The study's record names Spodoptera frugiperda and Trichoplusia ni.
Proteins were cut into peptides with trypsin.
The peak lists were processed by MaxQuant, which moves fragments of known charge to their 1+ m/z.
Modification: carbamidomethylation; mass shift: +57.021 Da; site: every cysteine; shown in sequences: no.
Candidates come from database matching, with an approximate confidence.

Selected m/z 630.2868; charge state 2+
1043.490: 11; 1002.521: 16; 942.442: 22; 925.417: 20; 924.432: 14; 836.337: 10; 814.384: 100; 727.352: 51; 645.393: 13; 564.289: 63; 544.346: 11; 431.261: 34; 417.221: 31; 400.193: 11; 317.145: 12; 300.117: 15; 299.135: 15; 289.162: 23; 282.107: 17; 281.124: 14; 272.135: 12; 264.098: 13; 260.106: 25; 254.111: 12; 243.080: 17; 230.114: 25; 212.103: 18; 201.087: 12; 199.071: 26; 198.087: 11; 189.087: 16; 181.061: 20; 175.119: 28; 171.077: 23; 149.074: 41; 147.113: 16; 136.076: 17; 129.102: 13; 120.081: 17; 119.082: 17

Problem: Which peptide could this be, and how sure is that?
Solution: ESTQSYFQNR
Probability correct: 0.99

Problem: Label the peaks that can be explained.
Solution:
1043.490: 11 y8; 1002.521: 16 ?; 942.442: 22 y7; 925.417: 20 y7-NH3; 924.432: 14 y7-H2O; 836.337: 10 ?; 814.384: 100 y6; 727.352: 51 y5; 645.393: 13 ?; 564.289: 63 y4; 544.346: 11 ?; 431.261: 34 ?; 417.221: 31 y3; 400.193: 11 y3-NH3; 317.145: 12 int STQ; 300.117: 15 b3-H2O; 299.135: 15 int STQ-H2O; 289.162: 23 y2; 282.107: 17 ?; 281.124: 14 ?; 272.135: 12 y2-NH3; 264.098: 13 ?; 260.106: 25 ?; 254.111: 12 ?; 243.080: 17 ?; 230.114: 25 int TQ; 212.103: 18 int TQ-H2O; 201.087: 12 ?; 199.071: 26 b2-H2O; 198.087: 11 ?; 189.087: 16 a2; 181.061: 20 ?; 175.119: 28 y1; 171.077: 23 ?; 149.074: 41 ?; 147.113: 16 ?; 136.076: 17 Y immonium; 129.102: 13 ?; 120.081: 17 F immonium; 119.082: 17 ?

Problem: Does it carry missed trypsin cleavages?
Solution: There are none.

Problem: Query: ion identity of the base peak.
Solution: m/z 814.384 is identified as y6, representing the last 6 residues (SYFQNR), charge 1+.